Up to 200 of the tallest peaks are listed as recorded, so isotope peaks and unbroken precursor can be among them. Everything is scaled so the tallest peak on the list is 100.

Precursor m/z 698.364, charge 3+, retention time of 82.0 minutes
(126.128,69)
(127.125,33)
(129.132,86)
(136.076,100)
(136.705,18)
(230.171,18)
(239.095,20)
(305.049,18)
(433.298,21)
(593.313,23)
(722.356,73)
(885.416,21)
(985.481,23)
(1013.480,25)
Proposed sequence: [TMT6plex]-FTDEYQLYEELGK[TMT6plex]
Confidence: 90%
Close rivals: nothing close
Mods: a TMT 6/10/11-plex tag on the N-terminus and a TMT 6/10/11-plex tag on K13; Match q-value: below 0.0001; Measured neutral mass: 2092.070 Da; Order not shown by the fragments: F1-D3, L7-L11, G12-K13
What each peak is:
- tag reporter, 126.128
- tag reporter, 127.125
- tag reporter, 129.132
- imm Y, 136.076
- tag ion, 230.171
- y2, 433.298
- b3, 593.313
- b4, 722.356
- b5, 885.416
- a6, 985.481
- b6, 1013.480

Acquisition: Sample: Danio rerio. Sample details: material: testis; time: 21 days exposure. The protease used was trypsin. The mass spectrometer was Q Exactive.